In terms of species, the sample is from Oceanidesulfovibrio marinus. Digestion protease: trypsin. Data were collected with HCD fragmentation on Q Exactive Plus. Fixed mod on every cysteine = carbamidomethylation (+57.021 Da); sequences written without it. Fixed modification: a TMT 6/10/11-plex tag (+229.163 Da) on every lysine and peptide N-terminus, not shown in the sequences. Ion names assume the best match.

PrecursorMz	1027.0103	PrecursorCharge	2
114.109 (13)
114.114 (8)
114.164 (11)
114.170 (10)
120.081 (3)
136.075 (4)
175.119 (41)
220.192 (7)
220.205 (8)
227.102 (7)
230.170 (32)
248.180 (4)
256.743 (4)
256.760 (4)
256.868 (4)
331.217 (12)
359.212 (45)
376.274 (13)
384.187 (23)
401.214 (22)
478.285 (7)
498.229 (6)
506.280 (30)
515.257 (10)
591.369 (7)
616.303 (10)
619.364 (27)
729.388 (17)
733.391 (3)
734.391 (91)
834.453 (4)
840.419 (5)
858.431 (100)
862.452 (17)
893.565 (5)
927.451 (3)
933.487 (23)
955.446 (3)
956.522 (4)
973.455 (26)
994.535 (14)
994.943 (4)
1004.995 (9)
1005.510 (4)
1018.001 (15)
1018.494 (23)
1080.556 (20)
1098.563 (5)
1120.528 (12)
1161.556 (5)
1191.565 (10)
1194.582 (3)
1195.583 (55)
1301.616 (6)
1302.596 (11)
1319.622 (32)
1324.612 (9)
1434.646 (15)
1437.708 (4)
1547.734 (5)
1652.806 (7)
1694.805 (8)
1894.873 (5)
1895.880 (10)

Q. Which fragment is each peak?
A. 175.12 (y(1)), 401.21 (y(3)), 973.46 (y(8)), 1120.53 (y(9)), 1191.57 (y(10)), 1319.62 (y(11)), 1434.65 (y(12)), 1547.73 (y(13)), 1694.81 (y(14)), 359.21 (b(1)), 506.28 (b(2)), 619.36 (b(3)), 734.39 (b(4)), 862.45 (b(5)), 933.49 (b(6)), 1080.56 (b(7)), 1652.81 (b(12)), 384.19 (y(3)-NH3), 498.23 (y(4)-H2O), 955.45 (y(8)-H2O), 1301.62 (y(11)-H2O), 1302.60 (y(11)-NH3), 331.22 (a(1)), 478.29 (a(2)), 591.37 (a(3)), 834.45 (a(5)), 1018.00 (precursor-H2O(2+)), 1018.49 (precursor-NH3(2+)), 227.10 (int. PE), 120.08 (imm. F), 230.17 (intact tag)

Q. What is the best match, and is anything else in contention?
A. EFIDQAFNEITDPER, very high

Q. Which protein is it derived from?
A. Methyl-accepting chemotaxis protein (DQK91_20695, A0A6P1ZER4), residues 87 to 101.